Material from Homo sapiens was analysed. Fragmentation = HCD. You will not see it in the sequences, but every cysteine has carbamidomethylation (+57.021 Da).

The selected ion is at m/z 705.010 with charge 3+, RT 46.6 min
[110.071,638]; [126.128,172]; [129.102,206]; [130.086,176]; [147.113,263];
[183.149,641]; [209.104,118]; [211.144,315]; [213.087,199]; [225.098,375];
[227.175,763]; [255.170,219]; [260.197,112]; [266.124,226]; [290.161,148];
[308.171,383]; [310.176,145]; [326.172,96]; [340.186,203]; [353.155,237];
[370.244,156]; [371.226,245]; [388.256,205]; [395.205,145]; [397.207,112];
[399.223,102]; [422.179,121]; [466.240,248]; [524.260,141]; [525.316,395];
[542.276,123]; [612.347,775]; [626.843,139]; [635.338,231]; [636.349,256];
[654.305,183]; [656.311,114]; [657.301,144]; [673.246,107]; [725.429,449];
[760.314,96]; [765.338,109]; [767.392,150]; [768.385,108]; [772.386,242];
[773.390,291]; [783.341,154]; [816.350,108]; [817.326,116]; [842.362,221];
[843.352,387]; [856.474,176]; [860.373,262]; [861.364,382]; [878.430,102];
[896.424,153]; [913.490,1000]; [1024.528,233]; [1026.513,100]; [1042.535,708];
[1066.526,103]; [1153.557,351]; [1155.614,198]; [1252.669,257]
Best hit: (carb)-AHSFNCTPIEGMLSHQLK, very likely
Calculated monoisotopic mass: 2111.9881 Da
Observed mass: 2112.008 Da
Stretches of unproven order: A1-T7
Ion assignments:
imm H	110.07
y1-H2O	129.10
y1-NH3	130.09
y1	147.11
y2	260.20
internal-PIE	340.19
internal-SHQ	353.16
y3-H2O	370.24
y3-NH3	371.23
y3	388.26
internal-PIEG	397.21
internal-LSHQ	466.24
y4	525.32
y5	612.35
y11++	626.84
y6	725.43
y7	856.47
y8	913.49
y9-H2O	1024.53
y9	1042.54
y10	1155.61
y11	1252.67